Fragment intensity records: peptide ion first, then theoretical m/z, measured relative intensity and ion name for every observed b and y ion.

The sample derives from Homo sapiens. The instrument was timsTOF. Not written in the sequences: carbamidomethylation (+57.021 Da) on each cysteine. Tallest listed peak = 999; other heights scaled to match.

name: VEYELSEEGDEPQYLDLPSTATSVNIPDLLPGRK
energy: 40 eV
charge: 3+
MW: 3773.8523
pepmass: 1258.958
Peak m/z,norm. int.,ion
457.288,493,y4
561.835,500,y10++
654.885,375,y12++
721.340,187,b6
850.383,281,b7
883.494,343,y17++
895.536,312,y8
979.425,718,b8
1054.092,724,y20++
1122.663,418,y10
1135.623,456,y21++
1151.474,244,b10
1248.179,999,y23++
1280.516,293,b11
1398.724,705,y26++
1463.246,425,y27++

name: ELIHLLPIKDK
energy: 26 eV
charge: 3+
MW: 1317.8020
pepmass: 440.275
Peak m/z,norm. int.,ion
356.218,360,b3
390.235,460,y3
482.303,999,y8++
493.277,656,b4
503.319,455,y4
538.845,486,y9++
595.387,729,y10++
600.372,951,y5
606.361,211,b5
713.456,291,y6
719.445,174,b6
826.540,285,y7

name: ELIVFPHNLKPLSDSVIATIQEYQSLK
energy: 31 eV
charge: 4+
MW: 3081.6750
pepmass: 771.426
Peak m/z,norm. int.,ion
347.229,450,y3
356.218,323,b3
448.230,237,y7++
455.286,237,b4
475.287,209,y4
504.772,367,y8++
555.295,467,y9++
590.814,216,y10++
602.355,179,b5
638.351,254,y5
647.356,405,y11++
767.393,251,y6
845.962,367,b15++
895.452,999,y7
895.496,227,b16++
946.504,120,y17++
952.038,295,b17++
987.557,233,b18++
1008.536,134,y8
1038.080,141,b19++
1063.594,199,b9
1094.622,182,b20++
1109.584,295,y9
1158.652,374,b21++
1180.621,240,y10
1223.173,247,b22++
1293.705,251,y11

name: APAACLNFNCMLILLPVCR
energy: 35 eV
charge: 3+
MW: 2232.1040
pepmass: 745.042
Peak m/z,norm. int.,ion
266.139,470,y4++
311.171,288,b4
335.150,223,y2
434.218,82,y3
471.202,598,b5
531.271,999,y4
584.286,179,b6
644.355,583,y5
698.329,151,b7
757.439,903,y6
845.397,120,b8
870.523,694,y7
959.440,347,b9
983.607,326,y8
1114.647,398,y9
1119.471,316,b10
1250.511,333,b11
1274.678,117,y10
1363.596,275,b12
1476.680,182,b13

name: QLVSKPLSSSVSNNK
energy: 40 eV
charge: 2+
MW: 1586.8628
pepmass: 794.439
Peak m/z,norm. int.,ion
341.218,721,b3
462.231,916,y4
735.363,999,y7
1032.532,541,y10
1213.679,888,b12
1247.659,958,y12

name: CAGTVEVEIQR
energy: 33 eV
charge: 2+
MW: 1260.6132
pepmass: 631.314
Peak m/z,norm. int.,ion
232.075,116,b2
289.096,308,b3
303.178,163,y2
390.144,94,b4
416.262,118,y3
489.213,203,b5
545.304,102,y4
618.255,195,b6
644.373,135,y5
717.324,87,b7
773.415,999,y6
846.366,89,b8
872.484,547,y7
959.450,97,b9
973.531,226,y8
1030.553,167,y9
1101.590,104,y10

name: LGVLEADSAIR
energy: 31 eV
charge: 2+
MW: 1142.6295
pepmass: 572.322
Peak m/z,norm. int.,ion
270.181,883,b3
288.203,219,y2
383.265,243,b4
446.272,98,y4
512.308,246,b5
561.299,323,y5
583.345,228,b6
632.336,931,y6
698.372,160,b7
761.379,999,y7
785.404,258,b8
856.441,116,b9
874.463,901,y8
969.525,225,b10
973.531,415,y9
1030.553,261,y10

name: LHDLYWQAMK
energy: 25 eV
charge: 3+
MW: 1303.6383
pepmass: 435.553
Peak m/z,norm. int.,ion
251.150,228,b2
278.153,244,y2
349.190,999,y3
366.177,372,b3
414.706,860,b6++
477.249,710,y4
479.261,533,b4
642.325,194,b5
663.328,433,y5
826.392,272,y6
828.404,450,b6
956.462,228,b7

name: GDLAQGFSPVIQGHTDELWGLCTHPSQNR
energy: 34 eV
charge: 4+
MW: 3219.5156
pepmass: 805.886
Peak m/z,norm. int.,ion
286.140,340,b3
357.177,504,b4
417.220,310,y3
485.235,781,b5
500.225,529,y8++
504.252,209,y4
542.257,286,b6
601.305,126,y5
678.317,306,y11++
689.325,504,b7
734.859,800,y12++
799.381,427,y13++
839.412,330,y7
907.418,325,y15++
933.455,529,b18++
999.443,378,y8
1004.458,456,y17++
1068.487,999,y18++
1085.563,320,b11
1223.090,441,y21++
1266.606,548,y22++